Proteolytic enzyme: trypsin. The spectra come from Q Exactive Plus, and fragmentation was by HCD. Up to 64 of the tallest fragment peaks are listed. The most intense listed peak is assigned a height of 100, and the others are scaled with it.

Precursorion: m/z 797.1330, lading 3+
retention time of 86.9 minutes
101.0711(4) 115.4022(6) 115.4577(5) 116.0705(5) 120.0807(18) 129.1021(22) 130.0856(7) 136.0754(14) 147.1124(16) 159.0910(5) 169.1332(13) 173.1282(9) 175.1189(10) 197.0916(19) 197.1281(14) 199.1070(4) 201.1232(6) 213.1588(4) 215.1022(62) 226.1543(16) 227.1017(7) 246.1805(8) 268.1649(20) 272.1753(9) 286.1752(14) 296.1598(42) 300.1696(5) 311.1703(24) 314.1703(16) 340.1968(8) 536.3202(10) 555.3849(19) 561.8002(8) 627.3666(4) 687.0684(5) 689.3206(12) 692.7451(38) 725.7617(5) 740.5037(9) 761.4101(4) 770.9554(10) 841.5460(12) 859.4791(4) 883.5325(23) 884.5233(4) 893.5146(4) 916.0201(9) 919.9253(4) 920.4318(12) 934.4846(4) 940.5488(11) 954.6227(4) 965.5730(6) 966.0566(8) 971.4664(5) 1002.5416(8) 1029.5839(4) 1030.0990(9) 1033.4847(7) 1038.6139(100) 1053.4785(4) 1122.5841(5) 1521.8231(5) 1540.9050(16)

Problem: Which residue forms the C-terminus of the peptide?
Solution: K, lysine.

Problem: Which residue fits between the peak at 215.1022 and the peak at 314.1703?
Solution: Peak-to-peak difference 99.0681; matches valine (V), residue mass 99.0684.

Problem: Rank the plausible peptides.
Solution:
1) (ac)-ATVPVNPKPFLNDLTGKPVIVK 99%

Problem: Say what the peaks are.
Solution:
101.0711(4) [none] 115.4022(6) [none] 115.4577(5) [none] 116.0705(5) [none] 120.0807(18) [immonium F] 129.1021(22) [y1-H2O] 130.0856(7) [y1-NH3] 136.0754(14) [none] 147.1124(16) [y1] 159.0910(5) [none] 169.1332(13) [internal VP-CO] 173.1282(9) [internal TV-CO] 175.1189(10) [none] 197.0916(19) [b2-H2O] 197.1281(14) [internal VP] 199.1070(4) [none] 201.1232(6) [internal TV] 213.1588(4) [internal VI] 215.1022(62) [b2] 226.1543(16) [internal PK] 227.1017(7) [none] 246.1805(8) [y2] 268.1649(20) [none] 272.1753(9) [none] 286.1752(14) [a3] 296.1598(42) [b3-H2O] 300.1696(5) [none] 311.1703(24) [internal PVN] 314.1703(16) [b3] 340.1968(8) [internal NPK] 536.3202(10) [internal PVNPK] 555.3849(19) [y5] 561.8002(8) [none] 627.3666(4) [none] 687.0684(5) [none] 689.3206(12) [none] 692.7451(38) [y19³⁺] 725.7617(5) [y20³⁺] 740.5037(9) [y7] 761.4101(4) [none] 770.9554(10) [y14²⁺] 841.5460(12) [y8] 859.4791(4) [none] 883.5325(23) [y16²⁺] 884.5233(4) [none] 893.5146(4) [none] 916.0201(9) [none] 919.9253(4) [none] 920.4318(12) [none] 934.4846(4) [none] 940.5488(11) [y17²⁺] 954.6227(4) [none] 965.5730(6) [none] 966.0566(8) [none] 971.4664(5) [none] 1002.5416(8) [none] 1029.5839(4) [none] 1030.0990(9) [y19-NH3²⁺] 1033.4847(7) [none] 1038.6139(100) [y19²⁺] 1053.4785(4) [none] 1122.5841(5) [none] 1521.8231(5) [none] 1540.9050(16) [y14]